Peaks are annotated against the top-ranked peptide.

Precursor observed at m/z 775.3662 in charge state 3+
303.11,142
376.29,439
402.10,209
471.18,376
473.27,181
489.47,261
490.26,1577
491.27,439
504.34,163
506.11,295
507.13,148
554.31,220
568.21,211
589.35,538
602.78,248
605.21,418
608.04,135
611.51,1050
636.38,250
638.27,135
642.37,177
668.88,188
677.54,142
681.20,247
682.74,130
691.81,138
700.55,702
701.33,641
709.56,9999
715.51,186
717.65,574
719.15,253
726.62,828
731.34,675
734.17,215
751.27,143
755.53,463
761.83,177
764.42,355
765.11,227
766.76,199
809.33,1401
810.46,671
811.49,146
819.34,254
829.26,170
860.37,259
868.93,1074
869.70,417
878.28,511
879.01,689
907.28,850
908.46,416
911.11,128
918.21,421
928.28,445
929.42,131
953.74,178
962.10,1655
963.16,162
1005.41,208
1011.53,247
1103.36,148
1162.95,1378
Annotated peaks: 709.56: y10++, 962.10: y14++, 490.26: y2, 809.33: b7-H3PO4, 611.51: y8++, 907.28: b7, 810.46: b7-H3PO4 isotope, 589.35: y3, 755.53: b13-H3PO4++, 376.29: y1, 491.27: y2 isotope, 908.46: b7 isotope, 471.18: b4-H3PO4, 819.34: b14-H3PO4++, 681.20: b6-H3PO4, 1011.53: y15++, 554.31: y7++, 568.21: b5-H3PO4, 402.10: b3, 1005.41: b9-H3PO4
Suggested sequence: [Acetyl]-MEVS[Phospho]PLQPVNENM[Oxidation]QVNK[TMT6plex]
Estimated confidence: very high
Calculated monoisotopic mass: 2323.0792 Da
Precursor error: -1.1 ppm
Backbone bonds with an ion: 8 of 16
Taxon: Homo sapiens
Measured neutral mass: 2323.077 Da

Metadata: Organism: Homo sapiens. The sample: strain: HEK293T; material: cells; extract: phosphopeptide enrichment (Fe-NTA); fraction: 3. The peptides result from digestion with trypsin. Acquisition details: instrument Orbitrap Fusion Lumos, fragmentation CID. Fragment m/z values are accurate only to about 0.5.